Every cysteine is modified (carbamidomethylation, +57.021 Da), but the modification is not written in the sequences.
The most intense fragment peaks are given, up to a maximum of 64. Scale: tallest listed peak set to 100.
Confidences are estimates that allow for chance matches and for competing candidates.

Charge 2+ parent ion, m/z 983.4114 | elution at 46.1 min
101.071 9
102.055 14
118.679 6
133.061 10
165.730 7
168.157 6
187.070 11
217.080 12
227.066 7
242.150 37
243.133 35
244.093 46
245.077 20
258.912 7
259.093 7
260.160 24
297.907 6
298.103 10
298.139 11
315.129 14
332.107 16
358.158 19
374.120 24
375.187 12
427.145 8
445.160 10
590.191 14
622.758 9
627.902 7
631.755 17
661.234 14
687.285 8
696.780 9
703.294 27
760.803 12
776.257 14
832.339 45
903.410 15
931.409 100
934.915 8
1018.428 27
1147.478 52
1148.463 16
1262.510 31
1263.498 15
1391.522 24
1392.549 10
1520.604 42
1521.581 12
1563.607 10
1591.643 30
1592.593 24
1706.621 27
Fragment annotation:
101.071,immonium Q
102.055,immonium E
187.070,internal AD
217.080,internal SE
227.066,internal DE-H2O
242.150,y2-H2O
243.133,y2-NH3
244.093,internal DQ
245.077,internal DE
259.093,internal EE
260.160,y2
315.129,internal ADQ
332.107,internal SED
358.158,y3-NH3
374.120,internal EDE
375.187,y3
622.758,b12-H2O++
631.755,b12++
687.285,y6-NH3
703.294,b7
760.803,b14++
832.339,b8
903.410,a9
931.409,b9
1018.428,b10
1147.478,b11
1262.510,b12
1263.498,y11
1520.604,b14
1591.643,b15
Candidate: SSAARDDEVSEDEEADQL
Reliability: 99%
Alternatives: none close
Mods: none; Elemental formula: C76H120N22O39; Matched intensity: 73%; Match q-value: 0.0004; Protein match: Peroxisomal leader peptide-processing protease (TYSND1, Q2T9J0); Position in protein: 162-179; Organism: Homo sapiens; Measured neutral mass: 1964.808 Da; Residues the ladder does not order: S1-D7, Q17-L18

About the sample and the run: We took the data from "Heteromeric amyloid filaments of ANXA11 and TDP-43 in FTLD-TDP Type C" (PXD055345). Sample from Homo sapiens. Sample details: material: prefrontal cortex, sarkosyl-insoluble filament extract; clinical group: FTLD-TDP type C; extract: sarkosyl-insoluble, chymotrypsin digest; fraction: 5. Digestion enzyme: chymotrypsin. Fragmentation was carried out by HCD, with Q Exactive Plus as the instrument.